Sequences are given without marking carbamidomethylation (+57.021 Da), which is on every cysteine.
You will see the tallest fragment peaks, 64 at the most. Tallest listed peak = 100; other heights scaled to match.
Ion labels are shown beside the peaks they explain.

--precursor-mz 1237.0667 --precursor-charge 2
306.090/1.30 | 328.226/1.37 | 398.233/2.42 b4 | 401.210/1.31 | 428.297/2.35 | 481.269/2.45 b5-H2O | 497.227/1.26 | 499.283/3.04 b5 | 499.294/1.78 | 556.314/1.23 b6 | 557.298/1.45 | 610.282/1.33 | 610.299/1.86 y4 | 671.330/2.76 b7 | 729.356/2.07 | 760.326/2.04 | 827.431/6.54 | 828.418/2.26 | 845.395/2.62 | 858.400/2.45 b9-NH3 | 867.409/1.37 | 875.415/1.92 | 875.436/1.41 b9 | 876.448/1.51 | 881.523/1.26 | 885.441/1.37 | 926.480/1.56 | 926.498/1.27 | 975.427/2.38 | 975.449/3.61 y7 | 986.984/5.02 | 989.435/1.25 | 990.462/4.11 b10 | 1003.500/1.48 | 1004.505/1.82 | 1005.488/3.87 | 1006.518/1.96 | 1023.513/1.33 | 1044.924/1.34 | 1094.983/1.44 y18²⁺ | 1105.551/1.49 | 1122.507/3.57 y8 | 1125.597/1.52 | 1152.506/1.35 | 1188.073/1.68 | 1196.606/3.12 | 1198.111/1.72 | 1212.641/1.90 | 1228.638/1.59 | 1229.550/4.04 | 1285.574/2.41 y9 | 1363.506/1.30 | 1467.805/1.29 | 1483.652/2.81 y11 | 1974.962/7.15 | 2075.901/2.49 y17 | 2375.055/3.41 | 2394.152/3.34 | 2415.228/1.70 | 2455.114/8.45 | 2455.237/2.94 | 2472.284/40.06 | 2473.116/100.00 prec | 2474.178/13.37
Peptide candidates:
#1 VANITGN(+0.98)GFDPTYFMSFYNWK (prob. 85%)
#2 something unlisted (prob. 15%)
Mods: deamidation on N7; Chemical formula: C117H157N25O33S; Calculated mass: 2472.1096 Da; Mass error: +3.7 ppm; Matched intensity: 46%; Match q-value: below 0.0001; Precursor neutral mass: 2472.119 Da; Order taken from the database: V1-N3, G8-F9, P11-T12, M15-F17, Y18-K21

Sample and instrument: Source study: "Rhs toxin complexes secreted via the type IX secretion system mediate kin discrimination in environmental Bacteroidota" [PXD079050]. This sample is of Chryseobacterium nematophagum origin. Recorded for this sample: material: culture supernatant (secreted proteins); genotype: wild type; time: overnight culture; extract: TCA precipitation. Proteolytic enzyme: trypsin. Measured on timsTOF HT.